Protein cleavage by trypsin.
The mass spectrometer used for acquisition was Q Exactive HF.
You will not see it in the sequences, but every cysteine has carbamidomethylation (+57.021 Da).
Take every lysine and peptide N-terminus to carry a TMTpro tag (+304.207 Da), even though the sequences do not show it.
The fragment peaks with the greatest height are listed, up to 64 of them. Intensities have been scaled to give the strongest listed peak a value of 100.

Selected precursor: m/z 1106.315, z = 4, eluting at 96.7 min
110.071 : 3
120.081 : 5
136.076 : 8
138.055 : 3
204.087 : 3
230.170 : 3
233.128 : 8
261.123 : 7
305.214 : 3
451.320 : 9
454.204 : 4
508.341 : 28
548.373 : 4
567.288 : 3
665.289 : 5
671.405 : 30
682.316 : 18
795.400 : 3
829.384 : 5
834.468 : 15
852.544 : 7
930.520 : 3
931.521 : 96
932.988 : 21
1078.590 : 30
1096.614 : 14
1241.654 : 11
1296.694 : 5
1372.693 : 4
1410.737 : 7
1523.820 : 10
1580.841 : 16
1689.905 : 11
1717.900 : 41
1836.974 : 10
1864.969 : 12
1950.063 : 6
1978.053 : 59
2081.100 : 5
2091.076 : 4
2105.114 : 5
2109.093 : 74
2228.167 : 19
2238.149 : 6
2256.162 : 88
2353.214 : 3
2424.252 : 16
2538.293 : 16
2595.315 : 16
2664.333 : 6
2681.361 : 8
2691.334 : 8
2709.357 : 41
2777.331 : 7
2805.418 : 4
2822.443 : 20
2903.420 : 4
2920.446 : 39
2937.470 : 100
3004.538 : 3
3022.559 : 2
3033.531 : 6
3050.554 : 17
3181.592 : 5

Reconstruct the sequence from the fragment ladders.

The precursor sits at m/z 1106.315 with charge 4+, so the neutral mass is 4421.231 Da.

y ions in order from the C-terminus, measured from water plus a proton (19.018):
y1 451.320: +432.302 = K(+304.21)
y2 508.341: +57.021 = G
y3 671.405: +163.064 = Y
y4 834.468: +163.063 = Y
y5 931.521: +97.053 = P
y6 1078.590: +147.069 = F
y7 1241.654: +163.064 = Y
y8 1372.693: +131.039 = M
Delta mass, final y ion to intact peptide (MH+): 3049.55 = residues not identified by this step

b series (read from the N-terminus; start 1.007, a proton):
b2 852.544: +851.537 = possibly D + K(+304.21), after taking off the terminal +304.21
b4 1096.614: +244.070 = possibly D + E, or M(+15.99) + P
b6 1296.694: +200.080 = possibly A + E
b7 1410.737: +114.043 = N
b8 1523.820: +113.083 = L/I
b9 1580.841: +57.021 = G
b10 1717.900: +137.059 = H
b11 1864.969: +147.069 = F
b12 1978.053: +113.084 = L/I
b13 2109.093: +131.040 = M
b14 2256.162: +147.069 = F
b15 2353.214: +97.052 = P
b16 2424.252: +71.038 = A
b17 2538.293: +114.041 = N
b18 2595.315: +57.022 = G
b19 2709.357: +114.042 = N
b20 2822.443: +113.086 = L/I
b21 2937.470: +115.027 = D
b22 3050.554: +113.084 = L/I
b23 3181.592: +131.038 = M

These singly charged ions give only part of the sequence: <gap 851.537><gap 244.070><gap 200.080>NLGHFLMFPANGNLDLMYFPYYGK. Leu and Ile weigh the same, so both are written L.

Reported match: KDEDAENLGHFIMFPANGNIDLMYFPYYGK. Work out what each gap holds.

851.537 Da is (+304.21)-K(+304.21)D, whose residues add up to 851.536.
244.070 Da is ED, whose residues add up to 244.070.
200.080 Da is AE, whose residues add up to 200.080.
Calculated mass 4421.232 Da; observed 4421.231 Da.

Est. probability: 99%
Peak labels: [(110.071, "imm. H"), (120.081, "imm. F"), (136.076, "imm. Y"), (233.128, "PY-CO internal"), (261.123, "PY internal"), (305.214, "whole tag"), (451.320, "y1"), (454.204, "PANGN internal"), (508.341, "y2"), (567.288, "PANGNI internal"), (671.405, "y3"), (834.468, "y4"), (852.544, "b2"), (931.521, "y5"), (932.988, "b11(2+)"), (1078.590, "y6"), (1096.614, "b4"), (1241.654, "y7"), (1296.694, "b6"), (1372.693, "y8"), (1410.737, "b7"), (1523.820, "b8"), (1580.841, "b9"), (1689.905, "a10"), (1717.900, "b10"), (1836.974, "a11"), (1864.969, "b11"), (1950.063, "a12"), (1978.053, "b12"), (2081.100, "a13"), (2091.076, "b13-H2O"), (2109.093, "b13"), (2228.167, "a14"), (2238.149, "b14-H2O"), (2256.162, "b14"), (2353.214, "b15"), (2424.252, "b16"), (2538.293, "b17"), (2595.315, "b18"), (2681.361, "a19"), (2691.334, "b19-H2O"), (2709.357, "b19"), (2805.418, "b20-NH3"), (2822.443, "b20"), (2920.446, "b21-NH3"), (2937.470, "b21"), (3022.559, "a22"), (3033.531, "b22-NH3"), (3050.554, "b22"), (3181.592, "b23")]